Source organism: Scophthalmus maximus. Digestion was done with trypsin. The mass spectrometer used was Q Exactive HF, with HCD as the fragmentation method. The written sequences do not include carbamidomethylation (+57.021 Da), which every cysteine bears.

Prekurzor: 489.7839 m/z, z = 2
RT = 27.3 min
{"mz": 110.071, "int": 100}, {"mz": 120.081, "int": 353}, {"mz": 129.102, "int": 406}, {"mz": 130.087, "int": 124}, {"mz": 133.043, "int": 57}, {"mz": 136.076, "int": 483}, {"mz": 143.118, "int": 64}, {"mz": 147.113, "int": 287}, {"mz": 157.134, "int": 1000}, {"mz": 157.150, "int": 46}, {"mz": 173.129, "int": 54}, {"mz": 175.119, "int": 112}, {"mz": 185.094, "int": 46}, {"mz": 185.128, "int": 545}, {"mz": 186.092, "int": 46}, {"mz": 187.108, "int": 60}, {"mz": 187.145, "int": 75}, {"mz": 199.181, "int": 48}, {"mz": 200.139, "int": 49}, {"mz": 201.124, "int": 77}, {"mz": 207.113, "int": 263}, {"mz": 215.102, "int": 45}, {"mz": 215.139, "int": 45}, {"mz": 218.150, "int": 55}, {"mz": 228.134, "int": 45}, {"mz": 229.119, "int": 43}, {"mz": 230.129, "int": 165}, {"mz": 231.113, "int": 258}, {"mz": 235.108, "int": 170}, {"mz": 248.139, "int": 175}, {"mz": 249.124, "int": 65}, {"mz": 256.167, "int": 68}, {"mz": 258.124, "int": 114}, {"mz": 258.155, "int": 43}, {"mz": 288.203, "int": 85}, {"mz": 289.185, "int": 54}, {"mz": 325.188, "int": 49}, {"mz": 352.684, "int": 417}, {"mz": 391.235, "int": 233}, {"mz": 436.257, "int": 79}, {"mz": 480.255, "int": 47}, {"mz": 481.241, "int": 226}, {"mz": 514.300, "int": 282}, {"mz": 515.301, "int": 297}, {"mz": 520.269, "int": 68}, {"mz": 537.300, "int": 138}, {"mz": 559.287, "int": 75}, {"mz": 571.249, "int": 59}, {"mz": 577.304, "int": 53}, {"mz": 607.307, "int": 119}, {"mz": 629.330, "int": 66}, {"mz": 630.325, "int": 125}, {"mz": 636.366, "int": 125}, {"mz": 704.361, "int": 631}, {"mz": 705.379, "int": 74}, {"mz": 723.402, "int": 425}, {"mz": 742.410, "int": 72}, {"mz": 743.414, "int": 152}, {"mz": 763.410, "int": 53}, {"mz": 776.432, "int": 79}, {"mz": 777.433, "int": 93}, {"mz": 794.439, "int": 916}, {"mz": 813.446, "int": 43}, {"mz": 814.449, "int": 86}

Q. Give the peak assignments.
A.
120.081 imm. F
129.102 y1-H2O
130.087 y1-NH3
147.113 y1
157.134 a2
185.128 b2
187.108 SV internal
200.139 y2-H2O
201.124 y2-NH3
218.150 y2
231.113 TF-H2O internal
249.124 TF internal
256.167 b3
289.185 y3
325.188 b4-H2O
436.257 y4
520.269 y5-NH3
537.300 y5
636.366 y6
723.402 y7
743.414 b8-H2O
776.432 y8-H2O
794.439 y8
814.449 b9-H2O

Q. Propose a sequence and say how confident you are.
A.
#1 ALASVTFAAK [firm]

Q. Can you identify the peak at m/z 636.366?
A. m/z 636.366 is y6: the last 6 residues (VTFAAK), charge 1+.

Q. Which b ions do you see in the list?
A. b2 and b3.